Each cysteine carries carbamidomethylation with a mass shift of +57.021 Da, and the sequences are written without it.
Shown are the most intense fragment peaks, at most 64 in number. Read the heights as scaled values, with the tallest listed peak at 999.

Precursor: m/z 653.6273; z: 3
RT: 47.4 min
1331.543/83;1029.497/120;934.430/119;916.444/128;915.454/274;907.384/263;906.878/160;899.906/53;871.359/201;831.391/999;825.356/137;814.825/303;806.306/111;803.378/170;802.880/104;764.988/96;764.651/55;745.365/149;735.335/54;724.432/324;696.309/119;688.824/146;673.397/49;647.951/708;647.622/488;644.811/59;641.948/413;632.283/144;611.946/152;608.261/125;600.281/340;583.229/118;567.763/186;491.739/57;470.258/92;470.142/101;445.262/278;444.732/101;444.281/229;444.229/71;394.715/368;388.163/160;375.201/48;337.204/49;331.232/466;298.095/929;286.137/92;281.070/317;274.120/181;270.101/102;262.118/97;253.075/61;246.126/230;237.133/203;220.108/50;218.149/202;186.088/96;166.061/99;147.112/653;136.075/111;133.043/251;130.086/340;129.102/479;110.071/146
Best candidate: CHGDLLECADDRADLAK - 99%
PTMs: only the fixed ones
Precursor mass error: -1.1 ppm
Bond coverage: 12 of 16
Precursor neutral mass: 1957.860 Da
Termini: one end was not made by the enzyme
What each peak is: imm. H (110.071), y1-H2O (129.102), y1-NH3 (130.086), a1 (133.043), y1 (147.112), y2 (218.149), a2 (270.101), internal GDL (286.137), b2 (298.095), y3 (331.232), y6++ (337.204), y7++ (394.715), b4 (470.142), y10++ (567.763), b5 (583.229), y16+++ (600.281), y11++ (632.283), parent-H2O+++ (647.622), parent-NH3+++ (647.951), y6 (673.397), y12++ (688.824), b6 (696.309), y13++ (745.365), y14++ (802.880), y14++ 13C (803.378), b14-NH3++ (806.306), b14++ (814.825), b7 (825.356), y15++ (831.391), b15++ (871.359), b16++ (906.878), b16++ 13C (907.384)

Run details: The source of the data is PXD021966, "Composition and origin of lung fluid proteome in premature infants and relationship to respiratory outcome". The sample is from Homo sapiens. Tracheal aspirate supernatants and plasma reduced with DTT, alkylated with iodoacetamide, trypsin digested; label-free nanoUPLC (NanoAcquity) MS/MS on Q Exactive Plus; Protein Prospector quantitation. Experimental condition: material: tracheal aspirate; clinical group: intubated premature infant with lung injury. Proteolytic enzyme: trypsin. Fragmentation was done with HCD.